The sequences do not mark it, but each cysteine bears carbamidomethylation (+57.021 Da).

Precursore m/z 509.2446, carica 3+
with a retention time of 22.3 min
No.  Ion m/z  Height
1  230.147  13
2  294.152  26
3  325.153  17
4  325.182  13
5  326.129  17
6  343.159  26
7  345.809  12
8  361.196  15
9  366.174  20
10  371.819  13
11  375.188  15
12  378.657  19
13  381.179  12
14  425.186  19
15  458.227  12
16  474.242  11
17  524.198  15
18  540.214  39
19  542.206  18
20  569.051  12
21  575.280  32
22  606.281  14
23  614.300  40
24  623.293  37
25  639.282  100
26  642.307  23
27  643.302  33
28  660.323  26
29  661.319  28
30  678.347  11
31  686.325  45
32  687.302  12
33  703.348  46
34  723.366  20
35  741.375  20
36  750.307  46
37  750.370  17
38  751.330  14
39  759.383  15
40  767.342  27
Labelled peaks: 294.152 -> y2 +M(ox)K, 425.186 -> y3 +M, 540.214 -> y4 +D, 639.282 -> y5 +V, 767.342 -> y6 +Q, 458.227 -> b4, 660.323 -> b6 +TT, 759.383 -> b7 +V, 230.147 -> y2-CH4SO, 575.280 -> y5-CH4SO, 750.307 -> y6-NH3, 325.182 -> b3-H2O, 642.307 -> b6-H2O, 643.302 -> b6-NH3, 741.375 -> b7-H2O, 343.159 -> internal QVD
Candidate: VDKDTTVQVDMM(ox)K
Reliability: likely, 65%
Runners-up: VDKDTTVQVDM(ox)MK (long shot, 30%)

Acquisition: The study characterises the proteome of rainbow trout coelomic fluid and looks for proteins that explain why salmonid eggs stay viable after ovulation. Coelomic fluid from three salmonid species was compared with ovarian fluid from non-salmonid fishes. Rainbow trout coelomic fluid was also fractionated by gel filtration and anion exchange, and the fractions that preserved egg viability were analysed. Protease for the digest: trypsin. The mass spectrometer was timsTOF Pro.